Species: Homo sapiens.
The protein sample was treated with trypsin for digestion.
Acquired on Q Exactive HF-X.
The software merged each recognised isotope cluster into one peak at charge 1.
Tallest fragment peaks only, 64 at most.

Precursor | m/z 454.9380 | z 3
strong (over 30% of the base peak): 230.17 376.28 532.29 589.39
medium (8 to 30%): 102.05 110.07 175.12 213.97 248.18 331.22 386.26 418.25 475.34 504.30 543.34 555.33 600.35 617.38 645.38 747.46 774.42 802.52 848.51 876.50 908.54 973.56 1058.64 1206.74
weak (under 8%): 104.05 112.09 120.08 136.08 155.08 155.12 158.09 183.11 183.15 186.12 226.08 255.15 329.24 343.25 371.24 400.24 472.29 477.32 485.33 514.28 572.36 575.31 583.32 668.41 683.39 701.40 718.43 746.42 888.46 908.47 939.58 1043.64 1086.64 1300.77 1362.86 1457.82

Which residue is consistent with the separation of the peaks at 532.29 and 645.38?
With a residue mass of 113.08, leucine or isoleucine (L/I) matches the gap of 113.09.

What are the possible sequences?
[TMT6plex]-TSNLENVK[TMT6plex] (0.99)

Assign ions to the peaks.
102.05 imm E, 230.17 whole tag, 331.22 b1, 376.28 y1, 400.24 b2-H2O, 418.25 b2, 475.34 y2, 504.30 a3, 514.28 b3-H2O, 532.29 b3, 572.36 y3-NH3, 589.39 y3, 617.38 a4, 645.38 b4, 701.40 y4-NH3, 718.43 y4, 746.42 a5, 774.42 b5, 888.46 b6

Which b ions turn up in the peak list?
b1, b2, b3, b4, b5 and b6.

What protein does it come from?
Histamine N-methyltransferase (HNMT, P50135), residues 105 to 112.

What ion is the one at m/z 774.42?
The peak at m/z 774.42 is assigned to b5, which represents the first 5 residues (TSNLE), charge 1+.

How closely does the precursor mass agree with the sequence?
Calculation gives m/z 454.9380, hence an error of +0.1 ppm.